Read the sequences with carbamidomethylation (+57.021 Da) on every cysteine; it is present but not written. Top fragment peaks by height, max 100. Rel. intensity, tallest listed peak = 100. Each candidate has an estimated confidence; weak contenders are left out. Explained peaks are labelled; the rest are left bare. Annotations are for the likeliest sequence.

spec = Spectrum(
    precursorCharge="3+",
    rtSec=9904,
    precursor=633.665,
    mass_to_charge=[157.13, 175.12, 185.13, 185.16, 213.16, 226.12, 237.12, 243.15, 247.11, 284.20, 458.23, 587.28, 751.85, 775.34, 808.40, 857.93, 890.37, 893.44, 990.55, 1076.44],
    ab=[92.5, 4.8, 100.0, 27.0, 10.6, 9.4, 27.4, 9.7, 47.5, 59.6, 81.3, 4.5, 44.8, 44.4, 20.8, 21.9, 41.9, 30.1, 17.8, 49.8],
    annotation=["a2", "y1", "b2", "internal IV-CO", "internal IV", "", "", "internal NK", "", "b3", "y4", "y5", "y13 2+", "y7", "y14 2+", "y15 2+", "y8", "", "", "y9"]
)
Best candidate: AIVIALNKWDGMEPGER, firm, 99%
Modified residues: none | Theoretical neutral mass: 1897.9720 Da | Bonds covered: 9 of 16 | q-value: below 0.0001 | Source protein: GTPase Der (der, Q88PJ3) | Position in protein: 305-321 | Taxon: Pseudomonas putida | Neutral mass: 1897.973 Da | Residues the ladder does not order: A1-I2, A5-K8, G11-M12, P14-E16

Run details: The sample analysed here came from Pseudomonas putida KT2440. Conditions of this sample: strain: PaW85 (KT2440 isogenic); material: whole cells; genotype: rluA deletion; medium: M9 glucose + casamino acids; time: mid-log phase. Digested with trypsin. Analysis was carried out on LTQ Orbitrap XL.